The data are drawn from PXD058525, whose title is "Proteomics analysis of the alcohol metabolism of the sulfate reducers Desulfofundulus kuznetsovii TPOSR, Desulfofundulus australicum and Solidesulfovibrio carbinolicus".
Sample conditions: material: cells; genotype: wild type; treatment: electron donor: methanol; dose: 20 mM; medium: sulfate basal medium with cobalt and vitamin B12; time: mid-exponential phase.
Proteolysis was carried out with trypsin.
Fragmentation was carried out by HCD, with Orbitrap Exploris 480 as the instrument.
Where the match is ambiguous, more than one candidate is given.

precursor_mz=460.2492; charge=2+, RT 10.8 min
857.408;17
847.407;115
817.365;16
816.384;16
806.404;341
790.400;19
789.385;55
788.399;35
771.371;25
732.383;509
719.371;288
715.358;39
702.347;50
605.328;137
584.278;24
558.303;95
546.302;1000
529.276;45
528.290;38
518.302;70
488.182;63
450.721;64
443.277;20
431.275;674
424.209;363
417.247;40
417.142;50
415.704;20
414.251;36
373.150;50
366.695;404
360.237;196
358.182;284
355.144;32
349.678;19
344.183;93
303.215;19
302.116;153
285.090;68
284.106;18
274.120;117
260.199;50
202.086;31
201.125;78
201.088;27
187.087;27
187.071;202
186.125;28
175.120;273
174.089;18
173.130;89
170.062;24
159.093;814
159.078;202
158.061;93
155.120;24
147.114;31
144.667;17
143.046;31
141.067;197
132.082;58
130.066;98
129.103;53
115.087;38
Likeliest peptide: LSNSTIER
Confidence in the match: secure, 99%
Calculated monoisotopic mass: 918.4771 Da
Error: +7.4 ppm
Bonds covered: 5 of 7
Protein: Acyl-CoA synthetase (C3Y92_09500, A0A4P6HLJ4)
Residues: 331-338
Observed mass: 918.484 Da
Peak assignments: 173.130 = a2, 175.120 = y1, 201.125 = b2, 417.247 = y3, 605.328 = y5, 702.347 = y6-NH3, 719.371 = y6, 788.399 = y7-H2O, 806.404 = y7
Probable co-eluting peptide: ADWDAGKR/2 at m/z 459.73, with 187.071 = b2, 303.215 = y2, 360.237 = y3, 373.150 = b3, 431.275 = y4, 488.182 = b4, 546.302 = y5, 732.383 = y6, 847.407 = y7